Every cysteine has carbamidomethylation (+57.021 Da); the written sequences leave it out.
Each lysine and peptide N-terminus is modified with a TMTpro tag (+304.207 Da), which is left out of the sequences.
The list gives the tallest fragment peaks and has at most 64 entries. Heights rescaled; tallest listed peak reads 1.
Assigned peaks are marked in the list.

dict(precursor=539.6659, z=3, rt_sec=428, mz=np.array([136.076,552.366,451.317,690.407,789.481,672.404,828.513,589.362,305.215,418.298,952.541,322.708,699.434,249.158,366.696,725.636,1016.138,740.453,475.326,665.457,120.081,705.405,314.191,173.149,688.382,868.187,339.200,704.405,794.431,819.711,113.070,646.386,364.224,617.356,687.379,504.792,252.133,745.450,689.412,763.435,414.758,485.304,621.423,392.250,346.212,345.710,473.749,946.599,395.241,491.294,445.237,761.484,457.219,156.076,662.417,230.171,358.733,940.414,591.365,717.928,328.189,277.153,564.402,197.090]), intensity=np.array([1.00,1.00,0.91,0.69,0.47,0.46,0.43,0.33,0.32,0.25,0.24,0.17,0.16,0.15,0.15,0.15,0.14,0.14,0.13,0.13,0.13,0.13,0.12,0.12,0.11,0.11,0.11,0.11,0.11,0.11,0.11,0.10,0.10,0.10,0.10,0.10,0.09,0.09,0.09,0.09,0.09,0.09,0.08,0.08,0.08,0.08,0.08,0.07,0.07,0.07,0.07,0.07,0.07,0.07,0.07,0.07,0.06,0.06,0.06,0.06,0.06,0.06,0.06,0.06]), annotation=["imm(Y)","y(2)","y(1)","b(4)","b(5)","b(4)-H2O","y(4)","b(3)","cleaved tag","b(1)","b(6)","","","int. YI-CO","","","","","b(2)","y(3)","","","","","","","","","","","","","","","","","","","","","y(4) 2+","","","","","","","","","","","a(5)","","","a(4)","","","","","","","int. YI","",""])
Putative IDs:
1) IGNTVYITK - confident, 99%
Bonds covered: 8 of 8; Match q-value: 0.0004

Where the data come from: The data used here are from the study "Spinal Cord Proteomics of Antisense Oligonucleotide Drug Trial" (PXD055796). Sample organism: Homo sapiens. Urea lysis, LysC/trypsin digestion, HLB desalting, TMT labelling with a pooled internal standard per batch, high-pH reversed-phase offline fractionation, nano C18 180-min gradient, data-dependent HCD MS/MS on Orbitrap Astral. Experimental condition: run type: fraction series; material: spinal cord tissue; extract: high-pH reversed-phase peptide fraction; fraction: 23. Enzyme used for proteolysis: trypsin. Which instrument and fragmentation? Orbitrap Astral and HCD.